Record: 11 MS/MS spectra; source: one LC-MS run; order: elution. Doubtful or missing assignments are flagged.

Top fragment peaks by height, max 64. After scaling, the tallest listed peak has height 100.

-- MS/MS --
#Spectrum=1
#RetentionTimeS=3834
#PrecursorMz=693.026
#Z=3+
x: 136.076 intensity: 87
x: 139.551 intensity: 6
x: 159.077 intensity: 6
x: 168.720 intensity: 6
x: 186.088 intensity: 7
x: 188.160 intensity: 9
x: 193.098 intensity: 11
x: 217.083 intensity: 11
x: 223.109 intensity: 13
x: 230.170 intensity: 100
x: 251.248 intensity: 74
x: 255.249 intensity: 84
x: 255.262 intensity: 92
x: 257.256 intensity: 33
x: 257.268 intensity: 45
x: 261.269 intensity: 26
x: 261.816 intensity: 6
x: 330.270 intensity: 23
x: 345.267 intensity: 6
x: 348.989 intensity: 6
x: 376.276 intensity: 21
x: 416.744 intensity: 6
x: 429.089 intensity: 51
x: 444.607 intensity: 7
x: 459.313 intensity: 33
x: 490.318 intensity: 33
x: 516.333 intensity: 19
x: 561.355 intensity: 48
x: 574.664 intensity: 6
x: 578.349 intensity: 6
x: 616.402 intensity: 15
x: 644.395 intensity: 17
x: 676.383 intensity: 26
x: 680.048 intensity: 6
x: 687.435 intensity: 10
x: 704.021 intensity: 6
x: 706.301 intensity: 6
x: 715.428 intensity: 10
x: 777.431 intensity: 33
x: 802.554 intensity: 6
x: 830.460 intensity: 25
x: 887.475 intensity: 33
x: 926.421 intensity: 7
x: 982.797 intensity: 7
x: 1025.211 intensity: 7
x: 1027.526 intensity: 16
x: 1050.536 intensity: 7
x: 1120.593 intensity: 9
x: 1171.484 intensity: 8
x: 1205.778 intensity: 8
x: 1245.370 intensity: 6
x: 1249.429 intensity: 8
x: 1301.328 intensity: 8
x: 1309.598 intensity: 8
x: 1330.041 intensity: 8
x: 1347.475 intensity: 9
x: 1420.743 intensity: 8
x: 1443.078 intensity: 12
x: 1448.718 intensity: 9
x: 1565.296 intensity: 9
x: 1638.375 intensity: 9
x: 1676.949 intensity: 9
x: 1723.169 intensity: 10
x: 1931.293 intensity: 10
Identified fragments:
| m/z | ion |
|---|---|
| 136.076 | imm Y |
| 230.170 | whole tag |
| 330.270 | a1 |
| 376.276 | y1 |
| 459.313 | b2 |
| 490.318 | y2 |
| 516.333 | b3 |
| 561.355 | y3 |
| 616.402 | a4 |
| 644.395 | b4 |
| 676.383 | y4 |
| 687.435 | a5 |
| 715.428 | b5 |
| 777.431 | y5 |
| 830.460 | b6 |
| 887.475 | b7 |
| 1027.526 | y7 |
| 1050.536 | b8 |
Likeliest peptide: K(tmt)TGQADGYSYTDANK(tmt)
Reliability: 99%
Theoretical neutral mass: 2076.0529 Da; Observed mass: 2076.056 Da; Residues whose order the peaks leave open: K1-T2, S9-Y10

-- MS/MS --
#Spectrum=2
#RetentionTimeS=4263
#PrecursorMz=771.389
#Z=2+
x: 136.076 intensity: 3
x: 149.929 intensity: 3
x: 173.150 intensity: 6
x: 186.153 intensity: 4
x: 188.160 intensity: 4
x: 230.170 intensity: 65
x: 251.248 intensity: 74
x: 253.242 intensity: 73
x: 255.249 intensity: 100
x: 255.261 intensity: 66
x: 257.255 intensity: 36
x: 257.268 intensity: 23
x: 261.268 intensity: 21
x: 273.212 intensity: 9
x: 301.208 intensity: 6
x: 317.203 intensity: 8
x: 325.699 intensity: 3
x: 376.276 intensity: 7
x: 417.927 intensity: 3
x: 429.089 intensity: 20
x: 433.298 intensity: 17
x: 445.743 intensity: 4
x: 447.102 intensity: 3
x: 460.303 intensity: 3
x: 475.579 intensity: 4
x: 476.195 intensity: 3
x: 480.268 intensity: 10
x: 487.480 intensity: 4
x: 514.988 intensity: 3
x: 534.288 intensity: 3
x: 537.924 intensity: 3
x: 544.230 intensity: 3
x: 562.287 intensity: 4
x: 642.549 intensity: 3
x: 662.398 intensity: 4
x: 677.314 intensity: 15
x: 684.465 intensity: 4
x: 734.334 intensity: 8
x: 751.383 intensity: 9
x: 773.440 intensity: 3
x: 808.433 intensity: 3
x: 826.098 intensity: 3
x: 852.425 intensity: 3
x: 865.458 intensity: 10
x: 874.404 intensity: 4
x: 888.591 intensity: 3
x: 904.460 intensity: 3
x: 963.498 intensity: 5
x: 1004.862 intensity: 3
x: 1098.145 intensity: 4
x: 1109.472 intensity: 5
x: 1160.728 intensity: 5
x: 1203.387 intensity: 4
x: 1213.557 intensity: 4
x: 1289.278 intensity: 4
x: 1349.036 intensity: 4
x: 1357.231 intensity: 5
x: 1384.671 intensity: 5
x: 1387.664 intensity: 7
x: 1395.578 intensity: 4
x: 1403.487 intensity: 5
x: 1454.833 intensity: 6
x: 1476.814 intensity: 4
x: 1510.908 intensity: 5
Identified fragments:
| m/z | ion |
|---|---|
| 136.076 | imm Y |
| 230.170 | whole tag |
| 273.212 | a1 |
| 301.208 | b1 |
| 376.276 | y1 |
| 433.298 | y2 |
| 534.288 | a3 |
| 562.287 | b3 |
| 677.314 | b4 |
| 734.334 | b5 |
| 808.433 | y5 |
| 865.458 | y6 |
| 1109.472 | b8 |
Likeliest peptide: (tmt)-ATC(cam)N(deam)GPYDGK(tmt)
Reliability: 70%
Observed mass: 1540.763 Da

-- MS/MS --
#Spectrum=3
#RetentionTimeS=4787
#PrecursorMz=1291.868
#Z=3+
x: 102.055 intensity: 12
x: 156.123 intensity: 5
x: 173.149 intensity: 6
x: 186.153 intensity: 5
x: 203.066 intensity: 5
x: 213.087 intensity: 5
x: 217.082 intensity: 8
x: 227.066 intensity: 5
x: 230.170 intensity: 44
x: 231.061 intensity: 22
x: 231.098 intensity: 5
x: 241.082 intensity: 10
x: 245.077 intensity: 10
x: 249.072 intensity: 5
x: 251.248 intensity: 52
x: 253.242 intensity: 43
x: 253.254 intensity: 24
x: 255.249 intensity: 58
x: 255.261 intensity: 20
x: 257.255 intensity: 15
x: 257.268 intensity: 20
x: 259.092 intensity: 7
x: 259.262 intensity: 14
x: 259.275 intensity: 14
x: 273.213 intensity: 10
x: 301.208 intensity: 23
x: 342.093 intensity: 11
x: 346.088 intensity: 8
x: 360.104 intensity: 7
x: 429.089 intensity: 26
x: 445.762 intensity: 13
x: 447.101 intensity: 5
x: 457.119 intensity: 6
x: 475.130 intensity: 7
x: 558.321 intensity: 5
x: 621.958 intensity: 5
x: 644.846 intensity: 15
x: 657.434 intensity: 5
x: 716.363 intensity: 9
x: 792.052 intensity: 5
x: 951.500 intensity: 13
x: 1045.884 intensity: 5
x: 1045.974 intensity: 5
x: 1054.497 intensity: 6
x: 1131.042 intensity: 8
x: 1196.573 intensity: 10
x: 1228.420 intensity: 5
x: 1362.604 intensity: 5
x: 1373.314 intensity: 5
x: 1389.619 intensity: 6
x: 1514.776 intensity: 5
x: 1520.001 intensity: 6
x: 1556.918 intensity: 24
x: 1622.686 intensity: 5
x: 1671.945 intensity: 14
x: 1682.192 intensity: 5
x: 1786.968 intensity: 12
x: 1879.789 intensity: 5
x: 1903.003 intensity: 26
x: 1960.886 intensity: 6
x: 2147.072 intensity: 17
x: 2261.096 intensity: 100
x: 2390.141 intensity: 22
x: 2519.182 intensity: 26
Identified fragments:
| m/z | ion |
|---|---|
| 102.055 | imm E |
| 230.170 | whole tag |
| 231.061 | y2-H2O |
| 249.072 | y2 |
| 273.213 | a1 |
| 301.208 | b1 |
| 342.093 | internal EDD-H2O |
| 346.088 | y3-H2O |
| 360.104 | internal EDD |
| 475.130 | y4-H2O |
| 951.500 | b11²⁺ |
| 1131.042 | b14²⁺ |
| 1556.918 | b8 |
| 1671.945 | b9 |
| 1682.192 | b23-NH3²⁺ |
| 1786.968 | b10 |
| 2261.096 | b14 |
| 2390.141 | b15 |
| 2519.182 | b16 |
Likeliest peptide: (tmt)-APAK(tmt)K(tmt)EEDDDDEDDEEEEEEDDDEDDD picked at isotope +1
Reliability: 90%
Theoretical neutral mass: 3871.5655 Da; Observed mass: 3872.582 Da (M+1 peak); Residues whose order the peaks leave open: P2-D8, E12-D14, E17-D25

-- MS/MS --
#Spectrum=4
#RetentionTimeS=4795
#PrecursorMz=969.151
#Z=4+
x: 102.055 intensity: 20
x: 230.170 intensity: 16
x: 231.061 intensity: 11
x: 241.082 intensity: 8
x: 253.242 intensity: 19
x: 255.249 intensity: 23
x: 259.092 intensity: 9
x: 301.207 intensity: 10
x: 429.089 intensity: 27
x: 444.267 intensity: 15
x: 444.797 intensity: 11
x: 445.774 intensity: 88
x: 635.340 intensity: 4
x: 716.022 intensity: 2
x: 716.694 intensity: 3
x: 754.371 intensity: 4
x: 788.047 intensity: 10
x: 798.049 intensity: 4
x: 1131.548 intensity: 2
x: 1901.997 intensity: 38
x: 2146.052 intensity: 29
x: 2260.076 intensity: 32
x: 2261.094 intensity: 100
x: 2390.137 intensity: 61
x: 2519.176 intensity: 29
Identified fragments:
| m/z | ion |
|---|---|
| 102.055 | imm E |
| 230.170 | whole tag |
| 231.061 | y2-H2O |
| 241.082 | internal EE-H2O |
| 259.092 | internal EE |
| 301.207 | b1 |
| 716.022 | b13³⁺ |
| 754.371 | b14³⁺ |
| 1901.997 | b11 |
| 2146.052 | b13 |
| 2261.094 | b14 |
| 2390.137 | b15 |
| 2519.176 | b16 |
Likeliest peptide: (tmt)-APAK(tmt)K(tmt)EEDDDDEDDEEEEEEDDDEDDD picked at isotope +1
Reliability: 60%
Observed mass: 3872.575 Da (M+1 peak)

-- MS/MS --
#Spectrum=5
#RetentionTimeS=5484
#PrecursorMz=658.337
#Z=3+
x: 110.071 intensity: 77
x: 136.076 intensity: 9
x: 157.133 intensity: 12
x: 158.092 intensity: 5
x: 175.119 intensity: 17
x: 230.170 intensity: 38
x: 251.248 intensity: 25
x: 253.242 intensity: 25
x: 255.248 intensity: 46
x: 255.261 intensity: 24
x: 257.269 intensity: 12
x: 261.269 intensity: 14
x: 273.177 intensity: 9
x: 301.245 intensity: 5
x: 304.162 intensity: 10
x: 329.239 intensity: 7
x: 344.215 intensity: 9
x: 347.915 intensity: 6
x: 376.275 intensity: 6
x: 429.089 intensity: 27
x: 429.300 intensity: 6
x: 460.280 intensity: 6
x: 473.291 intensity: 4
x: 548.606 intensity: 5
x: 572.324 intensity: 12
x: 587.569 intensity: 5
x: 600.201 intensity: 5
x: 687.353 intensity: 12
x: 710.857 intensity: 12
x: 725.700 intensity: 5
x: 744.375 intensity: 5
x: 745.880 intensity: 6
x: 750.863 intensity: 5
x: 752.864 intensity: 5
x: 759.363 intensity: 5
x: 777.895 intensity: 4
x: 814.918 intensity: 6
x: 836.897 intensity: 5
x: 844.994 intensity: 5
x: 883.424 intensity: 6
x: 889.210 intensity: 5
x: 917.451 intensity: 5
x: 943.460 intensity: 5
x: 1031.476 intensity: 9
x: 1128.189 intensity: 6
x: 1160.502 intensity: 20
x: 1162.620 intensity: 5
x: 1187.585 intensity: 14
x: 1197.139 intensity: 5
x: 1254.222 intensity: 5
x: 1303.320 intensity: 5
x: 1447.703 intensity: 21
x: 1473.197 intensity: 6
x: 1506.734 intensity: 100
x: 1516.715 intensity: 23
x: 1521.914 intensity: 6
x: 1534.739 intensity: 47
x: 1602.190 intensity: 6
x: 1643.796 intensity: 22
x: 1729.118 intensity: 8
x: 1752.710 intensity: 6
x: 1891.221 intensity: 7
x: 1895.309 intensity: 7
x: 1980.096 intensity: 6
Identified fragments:
| m/z | ion |
|---|---|
| 110.071 | imm H |
| 136.076 | imm Y |
| 230.170 | whole tag |
| 344.215 | b1 |
| 429.300 | a2 |
| 572.324 | b3 |
| 687.353 | b4 |
| 744.375 | b5 |
| 759.363 | b12-NH3²⁺ |
| 1187.585 | b9 |
| 1447.703 | b11 |
| 1506.734 | a12 |
| 1516.715 | y14 |
| 1534.739 | b12 |
Likeliest peptide: (tmt)-NIDDGTADRPYSHALV
Reliability: 99%
Theoretical neutral mass: 1971.9853 Da; Observed mass: 1971.989 Da; Residues whose order the peaks leave open: T6-R9, P10-Y11, H13-V16

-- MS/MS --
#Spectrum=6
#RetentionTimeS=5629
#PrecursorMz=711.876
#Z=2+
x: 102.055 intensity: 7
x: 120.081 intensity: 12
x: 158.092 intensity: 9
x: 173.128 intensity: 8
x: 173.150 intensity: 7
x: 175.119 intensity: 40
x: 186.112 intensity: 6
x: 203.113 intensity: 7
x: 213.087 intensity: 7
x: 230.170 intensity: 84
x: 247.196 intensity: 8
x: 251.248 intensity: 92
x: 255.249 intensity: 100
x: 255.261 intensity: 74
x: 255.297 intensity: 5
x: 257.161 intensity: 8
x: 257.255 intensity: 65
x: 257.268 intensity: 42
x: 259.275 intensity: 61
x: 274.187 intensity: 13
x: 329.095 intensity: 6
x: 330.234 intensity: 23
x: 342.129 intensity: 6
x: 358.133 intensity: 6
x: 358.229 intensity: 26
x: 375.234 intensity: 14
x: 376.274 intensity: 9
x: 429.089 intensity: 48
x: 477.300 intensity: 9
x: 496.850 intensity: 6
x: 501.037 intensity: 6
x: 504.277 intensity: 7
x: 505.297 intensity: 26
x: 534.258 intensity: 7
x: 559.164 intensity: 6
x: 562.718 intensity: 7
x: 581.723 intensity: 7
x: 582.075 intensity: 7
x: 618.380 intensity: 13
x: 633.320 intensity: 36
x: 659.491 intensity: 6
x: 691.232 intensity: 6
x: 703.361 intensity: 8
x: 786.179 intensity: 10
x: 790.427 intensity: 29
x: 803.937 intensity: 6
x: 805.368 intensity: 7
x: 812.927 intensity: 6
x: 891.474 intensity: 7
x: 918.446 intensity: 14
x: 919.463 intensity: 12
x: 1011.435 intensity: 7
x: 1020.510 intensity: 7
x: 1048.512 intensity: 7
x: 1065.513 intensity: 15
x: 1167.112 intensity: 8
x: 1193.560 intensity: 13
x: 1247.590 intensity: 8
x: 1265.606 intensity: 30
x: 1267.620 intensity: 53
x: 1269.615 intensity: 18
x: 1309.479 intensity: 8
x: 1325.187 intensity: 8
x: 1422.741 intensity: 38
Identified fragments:
| m/z | ion |
|---|---|
| 102.055 | imm E |
| 120.081 | imm F |
| 158.092 | y1-NH3 |
| 175.119 | y1 |
| 230.170 | whole tag |
| 257.161 | y2-NH3 |
| 274.187 | y2 |
| 330.234 | a1 |
| 358.229 | b1 |
| 375.234 | y3 |
| 477.300 | a2 |
| 504.277 | y4 |
| 505.297 | b2 |
| 618.380 | b3 |
| 633.320 | y5 |
| 703.361 | parent-NH3²⁺ |
| 790.427 | b5 |
| 805.368 | y7 |
| 891.474 | a6 |
| 918.446 | y8 |
| 919.463 | b6 |
| 1048.512 | b7 |
| 1065.513 | y9 |
| 1422.741 | parent |
Likeliest peptide: (tmt)-QFLGDEETVR
Reliability: 99%
Theoretical neutral mass: 1421.7353 Da; Observed mass: 1421.737 Da; Residues whose order the peaks leave open: G4-D5

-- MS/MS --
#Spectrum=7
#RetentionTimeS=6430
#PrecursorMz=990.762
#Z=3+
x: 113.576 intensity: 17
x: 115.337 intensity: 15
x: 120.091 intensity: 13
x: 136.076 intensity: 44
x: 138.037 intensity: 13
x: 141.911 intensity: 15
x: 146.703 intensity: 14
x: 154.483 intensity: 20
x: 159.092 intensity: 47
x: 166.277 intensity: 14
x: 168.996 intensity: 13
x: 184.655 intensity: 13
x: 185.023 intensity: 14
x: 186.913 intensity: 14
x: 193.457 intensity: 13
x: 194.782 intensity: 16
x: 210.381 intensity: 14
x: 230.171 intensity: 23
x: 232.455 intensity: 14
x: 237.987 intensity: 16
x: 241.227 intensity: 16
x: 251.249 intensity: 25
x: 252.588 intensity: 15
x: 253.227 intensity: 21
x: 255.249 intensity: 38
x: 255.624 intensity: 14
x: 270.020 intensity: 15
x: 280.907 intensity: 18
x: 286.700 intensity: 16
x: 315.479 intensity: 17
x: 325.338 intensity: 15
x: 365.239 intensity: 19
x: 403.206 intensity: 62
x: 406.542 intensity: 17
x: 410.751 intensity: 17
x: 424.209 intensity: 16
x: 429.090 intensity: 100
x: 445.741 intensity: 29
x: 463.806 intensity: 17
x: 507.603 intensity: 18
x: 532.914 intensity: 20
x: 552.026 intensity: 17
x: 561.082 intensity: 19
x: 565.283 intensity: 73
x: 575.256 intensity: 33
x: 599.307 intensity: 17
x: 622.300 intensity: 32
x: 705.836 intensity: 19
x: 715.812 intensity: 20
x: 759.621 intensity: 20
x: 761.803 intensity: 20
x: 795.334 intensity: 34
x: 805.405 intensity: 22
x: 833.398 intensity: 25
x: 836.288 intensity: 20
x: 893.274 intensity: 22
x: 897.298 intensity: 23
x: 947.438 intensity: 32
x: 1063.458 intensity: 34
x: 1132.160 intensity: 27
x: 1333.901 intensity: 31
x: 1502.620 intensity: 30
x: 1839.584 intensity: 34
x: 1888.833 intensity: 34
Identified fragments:
| m/z | ion |
|---|---|
| 136.076 | imm Y |
| 159.092 | imm W |
| 230.171 | whole tag |
| 365.239 | a1 |
| 403.206 | y4 |
| 565.283 | b3 |
| 575.256 | y6 |
| 622.300 | b4 |
| 795.334 | y8 |
| 805.405 | a6 |
| 833.398 | b6 |
| 947.438 | b7 |
| 1063.458 | y12 |
Likeliest peptide: (tmt)-YGDGPNNWNDGGYGGGPGGPGGYGN(deam)GGNR
Reliability: 90%
Theoretical neutral mass: 2969.2552 Da; Observed mass: 2969.264 Da; Residues whose order the peaks leave open: Y1-D3, P5-N6, W8-P17, G18-G21, G22-Y23, G24-N25, G26-R29

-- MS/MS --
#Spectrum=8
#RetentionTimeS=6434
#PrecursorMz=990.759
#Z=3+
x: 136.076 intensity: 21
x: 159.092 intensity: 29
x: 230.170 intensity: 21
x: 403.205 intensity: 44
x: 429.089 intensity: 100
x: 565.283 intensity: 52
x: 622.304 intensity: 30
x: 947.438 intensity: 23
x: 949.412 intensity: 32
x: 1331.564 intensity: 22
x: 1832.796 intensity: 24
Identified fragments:
| m/z | ion |
|---|---|
| 136.076 | imm Y |
| 159.092 | imm W |
| 230.170 | whole tag |
| 403.205 | y4 |
| 565.283 | b3 |
| 622.304 | b4 |
| 947.438 | b7 |
| 949.412 | y10 |
| 1331.564 | y16 |
Likeliest peptide: (tmt)-YGDGPNNWNDGGYGGGPGGPGGYGN(deam)GGNR
Reliability: 60%
Observed mass: 2969.255 Da

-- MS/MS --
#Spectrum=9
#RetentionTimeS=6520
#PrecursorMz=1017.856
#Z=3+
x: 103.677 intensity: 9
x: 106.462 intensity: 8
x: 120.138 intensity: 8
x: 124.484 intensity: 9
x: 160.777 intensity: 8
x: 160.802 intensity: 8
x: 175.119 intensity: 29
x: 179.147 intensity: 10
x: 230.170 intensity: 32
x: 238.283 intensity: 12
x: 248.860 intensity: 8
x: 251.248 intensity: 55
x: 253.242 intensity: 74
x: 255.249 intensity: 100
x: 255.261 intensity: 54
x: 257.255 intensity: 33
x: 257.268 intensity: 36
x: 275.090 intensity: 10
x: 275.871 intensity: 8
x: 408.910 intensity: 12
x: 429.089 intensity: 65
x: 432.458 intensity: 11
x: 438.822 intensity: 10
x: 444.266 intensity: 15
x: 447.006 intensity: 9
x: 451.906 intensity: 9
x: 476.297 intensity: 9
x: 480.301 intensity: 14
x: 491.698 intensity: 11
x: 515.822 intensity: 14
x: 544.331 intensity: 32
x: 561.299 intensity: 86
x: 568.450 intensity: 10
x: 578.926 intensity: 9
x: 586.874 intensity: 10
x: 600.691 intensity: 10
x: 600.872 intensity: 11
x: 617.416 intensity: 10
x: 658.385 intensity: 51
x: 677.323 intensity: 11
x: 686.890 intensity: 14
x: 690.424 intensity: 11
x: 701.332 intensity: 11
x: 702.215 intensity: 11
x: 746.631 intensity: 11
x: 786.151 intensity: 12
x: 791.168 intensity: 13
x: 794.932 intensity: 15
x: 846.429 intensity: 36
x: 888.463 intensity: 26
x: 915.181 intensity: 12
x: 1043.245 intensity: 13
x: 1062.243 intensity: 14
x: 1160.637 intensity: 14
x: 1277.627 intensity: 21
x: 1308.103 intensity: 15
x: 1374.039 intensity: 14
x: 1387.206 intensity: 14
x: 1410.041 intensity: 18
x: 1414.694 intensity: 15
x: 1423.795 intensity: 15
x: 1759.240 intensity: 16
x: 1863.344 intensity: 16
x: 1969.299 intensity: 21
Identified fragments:
| m/z | ion |
|---|---|
| 175.119 | y1 |
| 230.170 | whole tag |
| 444.266 | b2 |
| 480.301 | b5²⁺ |
| 515.822 | b6²⁺ |
| 544.331 | b7²⁺ |
| 561.299 | y5 |
| 600.872 | b8²⁺ |
| 658.385 | b9²⁺ |
| 686.890 | b10²⁺ |
| 794.932 | b12²⁺ |
| 846.429 | y8 |
| 1277.627 | y12 |
Likeliest peptide: (tmt)-VDK(tmt)GTAGLN(deam)GTDGETTTQGLDGLSER
Reliability: 90%
Theoretical neutral mass: 3050.5410 Da; Observed mass: 3050.546 Da; Residues whose order the peaks leave open: V1-D2, K3-T5, T11-D12, G13-E14, T15-Q18, G19-D21, G22-E25

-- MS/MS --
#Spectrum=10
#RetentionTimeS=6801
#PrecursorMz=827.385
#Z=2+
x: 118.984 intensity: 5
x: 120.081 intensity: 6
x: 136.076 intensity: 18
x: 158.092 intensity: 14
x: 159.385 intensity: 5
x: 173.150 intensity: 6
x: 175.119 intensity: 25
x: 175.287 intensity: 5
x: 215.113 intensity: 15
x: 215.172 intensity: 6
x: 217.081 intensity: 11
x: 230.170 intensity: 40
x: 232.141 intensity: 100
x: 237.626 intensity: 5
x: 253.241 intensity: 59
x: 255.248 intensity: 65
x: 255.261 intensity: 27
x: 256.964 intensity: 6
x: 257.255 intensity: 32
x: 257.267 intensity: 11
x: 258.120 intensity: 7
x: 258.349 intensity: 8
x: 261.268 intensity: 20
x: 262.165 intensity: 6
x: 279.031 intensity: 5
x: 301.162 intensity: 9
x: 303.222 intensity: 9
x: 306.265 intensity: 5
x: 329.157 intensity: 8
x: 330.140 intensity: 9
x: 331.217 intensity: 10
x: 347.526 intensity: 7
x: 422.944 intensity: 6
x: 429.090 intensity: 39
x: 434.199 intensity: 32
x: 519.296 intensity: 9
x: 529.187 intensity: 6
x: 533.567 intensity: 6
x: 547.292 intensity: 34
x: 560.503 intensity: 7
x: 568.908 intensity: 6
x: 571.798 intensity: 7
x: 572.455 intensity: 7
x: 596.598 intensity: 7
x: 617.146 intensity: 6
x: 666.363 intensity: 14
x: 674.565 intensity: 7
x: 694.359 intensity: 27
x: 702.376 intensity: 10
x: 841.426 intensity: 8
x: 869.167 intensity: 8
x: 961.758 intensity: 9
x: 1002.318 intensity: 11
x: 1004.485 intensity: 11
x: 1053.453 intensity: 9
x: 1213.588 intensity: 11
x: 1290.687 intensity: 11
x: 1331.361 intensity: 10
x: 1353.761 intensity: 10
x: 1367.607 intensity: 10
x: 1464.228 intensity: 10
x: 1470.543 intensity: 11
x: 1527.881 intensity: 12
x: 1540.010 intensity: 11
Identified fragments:
| m/z | ion |
|---|---|
| 120.081 | imm F |
| 136.076 | imm Y |
| 158.092 | y1-NH3 |
| 175.119 | y1 |
| 215.113 | y2-NH3 |
| 230.170 | whole tag |
| 232.141 | y2 |
| 303.222 | a1 |
| 329.157 | y3-H2O |
| 330.140 | y3-NH3 |
| 331.217 | b1 |
| 434.199 | y4 |
| 519.296 | a3 |
| 547.292 | b3 |
| 666.363 | a4 |
| 694.359 | b4 |
| 841.426 | b5 |
| 1004.485 | b6 |
Likeliest peptide: (tmt)-TSEFFYTDSN(deam)GR
Reliability: 90%
Theoretical neutral mass: 1652.7521 Da; Observed mass: 1652.755 Da; Residues whose order the peaks leave open: S2-E3, T7-D8, S9-N10

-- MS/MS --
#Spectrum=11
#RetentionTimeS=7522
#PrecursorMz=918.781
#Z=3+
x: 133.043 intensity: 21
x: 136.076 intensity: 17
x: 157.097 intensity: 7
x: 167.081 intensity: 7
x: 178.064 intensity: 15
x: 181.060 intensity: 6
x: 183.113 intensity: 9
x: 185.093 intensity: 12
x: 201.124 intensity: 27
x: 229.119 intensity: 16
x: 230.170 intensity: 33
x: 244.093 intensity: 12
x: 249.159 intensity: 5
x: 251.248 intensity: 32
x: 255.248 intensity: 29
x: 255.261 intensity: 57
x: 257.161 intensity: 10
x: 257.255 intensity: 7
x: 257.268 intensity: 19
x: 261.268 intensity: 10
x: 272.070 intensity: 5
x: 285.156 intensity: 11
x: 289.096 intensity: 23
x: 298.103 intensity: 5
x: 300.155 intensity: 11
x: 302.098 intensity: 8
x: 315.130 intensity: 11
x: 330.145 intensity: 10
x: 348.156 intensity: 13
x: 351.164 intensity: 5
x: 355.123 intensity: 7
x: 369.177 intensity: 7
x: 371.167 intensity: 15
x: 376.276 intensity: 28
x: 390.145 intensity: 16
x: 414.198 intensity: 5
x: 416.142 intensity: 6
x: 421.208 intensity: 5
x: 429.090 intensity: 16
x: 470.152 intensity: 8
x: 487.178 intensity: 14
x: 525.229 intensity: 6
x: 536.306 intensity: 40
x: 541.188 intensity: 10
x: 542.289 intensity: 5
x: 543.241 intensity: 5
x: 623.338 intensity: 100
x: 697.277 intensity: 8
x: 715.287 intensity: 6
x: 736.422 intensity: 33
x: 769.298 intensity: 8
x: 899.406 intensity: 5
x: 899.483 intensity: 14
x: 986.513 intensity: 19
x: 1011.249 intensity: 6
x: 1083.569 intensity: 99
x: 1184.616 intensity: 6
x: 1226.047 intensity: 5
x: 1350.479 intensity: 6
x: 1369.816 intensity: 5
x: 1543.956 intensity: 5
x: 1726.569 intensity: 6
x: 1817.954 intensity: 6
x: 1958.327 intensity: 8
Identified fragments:
| m/z | ion |
|---|---|
| 133.043 | imm C(cam) |
| 136.076 | imm Y |
| 157.097 | internal GV |
| 167.081 | internal PS-H2O |
| 185.093 | internal PS |
| 201.124 | a2 |
| 229.119 | b2 |
| 230.170 | whole tag |
| 244.093 | internal NE |
| 285.156 | internal VAN |
| 289.096 | internal C(cam)Q |
| 300.155 | b3 |
| 302.098 | internal EGD |
| 315.130 | internal ANE |
| 330.145 | internal PSY-H2O |
| 348.156 | internal PSY |
| 376.276 | y1 |
| 390.145 | internal C(cam)QT |
| 414.198 | b4 |
| 416.142 | internal NEGD |
| 525.229 | b5-H2O |
| 536.306 | y2 |
| 542.289 | y7²⁺ |
| 543.241 | b5 |
| 623.338 | y3 |
| 697.277 | b7-H2O |
| 715.287 | b7 |
| 736.422 | y4 |
| 769.298 | b8-NH3 |
| 899.406 | b9 |
| 899.483 | y5 |
| 986.513 | y6 |
| 1083.569 | y7 |
| 1184.616 | y8 |
Likeliest peptide: EVANEGDALVAGGVC(cam)QTPSYLSC(cam)K(tmt)
Reliability: 99%
Theoretical neutral mass: 2753.3203 Da; Observed mass: 2753.321 Da; Residues whose order the peaks leave open: E1-V2, G6-D7, A8-L9, V10-Q16

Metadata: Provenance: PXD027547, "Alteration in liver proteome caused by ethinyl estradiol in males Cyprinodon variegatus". This one is from Cyprinodon variegatus. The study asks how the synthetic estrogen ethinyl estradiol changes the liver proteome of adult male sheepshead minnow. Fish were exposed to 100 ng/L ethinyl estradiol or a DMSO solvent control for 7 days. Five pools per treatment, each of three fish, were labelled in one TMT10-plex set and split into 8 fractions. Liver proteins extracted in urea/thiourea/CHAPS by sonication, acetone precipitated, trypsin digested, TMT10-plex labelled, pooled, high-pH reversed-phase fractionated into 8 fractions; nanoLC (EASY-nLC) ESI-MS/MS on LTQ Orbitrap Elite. Sample conditions: run type: fraction series; material: liver; sex: male; TMT mix: 5 ethinyl estradiol 100 ng/L pools and 5 solvent control (DMSO) pools; time: 7 days exposure. Peptides were generated by digestion with trypsin. Recorded on LTQ Orbitrap Elite.